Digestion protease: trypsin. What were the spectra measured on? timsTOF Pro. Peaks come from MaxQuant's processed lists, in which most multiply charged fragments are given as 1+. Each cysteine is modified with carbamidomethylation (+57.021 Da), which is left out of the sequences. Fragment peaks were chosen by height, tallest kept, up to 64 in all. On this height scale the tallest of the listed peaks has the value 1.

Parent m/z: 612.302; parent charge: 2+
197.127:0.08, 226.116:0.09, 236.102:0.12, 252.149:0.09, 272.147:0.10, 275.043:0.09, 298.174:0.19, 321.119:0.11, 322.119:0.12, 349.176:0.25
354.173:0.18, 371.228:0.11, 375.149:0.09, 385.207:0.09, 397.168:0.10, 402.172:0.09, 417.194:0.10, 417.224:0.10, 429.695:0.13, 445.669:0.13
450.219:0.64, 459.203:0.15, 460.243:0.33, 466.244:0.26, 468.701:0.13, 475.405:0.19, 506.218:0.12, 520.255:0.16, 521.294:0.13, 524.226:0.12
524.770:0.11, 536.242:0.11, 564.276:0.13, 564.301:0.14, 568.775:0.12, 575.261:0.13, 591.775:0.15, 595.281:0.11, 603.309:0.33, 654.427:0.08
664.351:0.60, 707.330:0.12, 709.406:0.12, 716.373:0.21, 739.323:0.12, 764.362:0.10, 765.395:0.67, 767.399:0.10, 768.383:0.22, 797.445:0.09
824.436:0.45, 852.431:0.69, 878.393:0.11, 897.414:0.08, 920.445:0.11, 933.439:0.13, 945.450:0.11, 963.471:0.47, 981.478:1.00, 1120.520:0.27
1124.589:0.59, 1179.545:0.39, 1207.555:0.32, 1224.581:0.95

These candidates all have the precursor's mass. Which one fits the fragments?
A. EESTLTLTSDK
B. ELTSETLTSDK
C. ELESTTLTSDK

C

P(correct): 99%
Identified fragments: y3 = 349.176 | y4 = 450.219 | y6 = 664.351 | y7 = 765.395 | y8 = 852.431 | y9 = 981.478 | b4 = 459.203 | y9-H2O = 963.471 | parent-H2O 2+ = 603.309